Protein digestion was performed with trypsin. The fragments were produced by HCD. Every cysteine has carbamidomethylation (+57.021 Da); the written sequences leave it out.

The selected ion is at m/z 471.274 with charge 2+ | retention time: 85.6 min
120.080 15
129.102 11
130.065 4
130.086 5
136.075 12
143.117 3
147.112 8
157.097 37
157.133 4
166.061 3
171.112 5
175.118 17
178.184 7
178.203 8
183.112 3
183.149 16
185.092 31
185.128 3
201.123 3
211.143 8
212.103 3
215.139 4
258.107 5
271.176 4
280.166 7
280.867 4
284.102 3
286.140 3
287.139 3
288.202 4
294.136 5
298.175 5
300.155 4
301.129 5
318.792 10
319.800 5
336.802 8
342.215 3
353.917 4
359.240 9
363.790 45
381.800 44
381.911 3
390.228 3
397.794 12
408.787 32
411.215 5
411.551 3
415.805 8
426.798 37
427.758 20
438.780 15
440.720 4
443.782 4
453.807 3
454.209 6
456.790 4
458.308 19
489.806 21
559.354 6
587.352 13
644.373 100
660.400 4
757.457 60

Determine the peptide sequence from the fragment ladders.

The 2+ precursor ion, m/z 471.274, has neutral mass 940.533 Da.

The y ladder begins at 19.018 (water plus a proton) and is read from the C-terminus:
y1 175.118: +156.100 = R
y2 288.202: +113.084 = L/I
y3 359.240: +71.038 = A
y4 458.308: +99.068 = V
y5 587.352: +129.044 = E
y6 644.373: +57.021 = G
y7 757.457: +113.084 = L/I
Beyond the last y ion, up to the whole peptide (MH+): 184.08 = maybe P + S; order not shown

Here is the b series, read from the N-terminus and starting from a proton (1.007):
b2 185.092: +184.085 = maybe P + S; order not shown
b3 298.175: +113.083 = L/I

From these steps alone: {184.085}LGEVALR. Any L could be I.

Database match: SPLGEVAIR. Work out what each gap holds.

184.085 = SP (calculated 184.085)
Peptide mass: 940.534 Da (calculated).

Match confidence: 0.99
Assigned peaks: 143.117 internal-LG-CO | 157.097 a2 | 157.133 internal-AI-CO | 171.112 internal-LG | 175.118 y1 | 183.149 internal-PL-CO | 185.092 b2 | 185.128 internal-AI | 211.143 internal-PL | 271.176 y2-NH3 | 280.166 b3-H2O | 286.140 internal-GEV | 288.202 y2 | 298.175 b3 | 300.155 internal-LGE | 342.215 y3-NH3 | 359.240 y3 | 427.758 y8++ | 458.308 y4 | 587.352 y5 | 644.373 y6 | 757.457 y7